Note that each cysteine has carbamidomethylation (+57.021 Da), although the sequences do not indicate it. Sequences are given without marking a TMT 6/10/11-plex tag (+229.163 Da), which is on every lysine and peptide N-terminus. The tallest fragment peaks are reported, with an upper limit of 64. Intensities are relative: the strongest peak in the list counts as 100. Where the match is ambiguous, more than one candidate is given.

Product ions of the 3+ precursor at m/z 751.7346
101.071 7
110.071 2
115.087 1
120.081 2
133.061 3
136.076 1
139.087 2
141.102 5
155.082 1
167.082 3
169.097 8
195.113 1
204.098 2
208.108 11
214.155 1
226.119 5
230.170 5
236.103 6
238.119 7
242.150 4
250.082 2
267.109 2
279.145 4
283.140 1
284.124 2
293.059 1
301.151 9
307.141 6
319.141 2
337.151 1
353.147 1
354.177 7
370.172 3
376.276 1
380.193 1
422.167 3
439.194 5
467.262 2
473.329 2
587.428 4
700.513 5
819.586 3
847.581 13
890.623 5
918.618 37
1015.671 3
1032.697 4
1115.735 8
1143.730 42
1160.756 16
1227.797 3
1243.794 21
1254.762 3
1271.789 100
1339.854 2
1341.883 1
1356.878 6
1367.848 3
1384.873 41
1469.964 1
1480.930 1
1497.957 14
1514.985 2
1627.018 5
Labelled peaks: 101.071 (Q immonium), 120.081 (F immonium), 133.061 (y1), 141.102 (int(AP-28)), 169.097 (int(AP)), 204.098 (y2), 214.155 (int(QI-28)), 226.119 (int(PQ)), 230.170 (cleaved tag), 242.150 (int(QI)), 283.140 (y3-18), 284.124 (y3-17), 301.151 (y3), 354.177 (int(PQQ)), 370.172 (y4-98), 467.262 (int(PQQI)), 587.428 (b1), 700.513 (b2), 819.586 (a3), 847.581 (b3), 890.623 (a4), 918.618 (b4), 1015.671 (b5), 1115.735 (a6), 1143.730 (b6), 1243.794 (a7), 1254.762 (b7-17), 1271.789 (b7), 1356.878 (a8), 1367.848 (b8-17), 1384.873 (b8), 1469.964 (a9), 1480.930 (b9-17), 1497.957 (b9)
Best candidate: KLFAPQQILQCS[+79.9663]PAN [very strong, 99%]
PTMs: phosphorylation on S12 | Error: +1.1 ppm | Backbone bonds with an ion: 12 of 14 | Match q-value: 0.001 | Source protein: Thymidine kinase, cytosolic (TK1, P04183) | Observed mass: 2252.182 Da | Order taken from the database: Q10-S12

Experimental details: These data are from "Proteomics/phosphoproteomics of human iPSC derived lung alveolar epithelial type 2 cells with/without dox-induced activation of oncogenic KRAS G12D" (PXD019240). The sample is from Homo sapiens. Digestion was done with trypsin. Acquired on Q Exactive HF-X. Charge deconvolution was applied to those fragments whose charge was readable.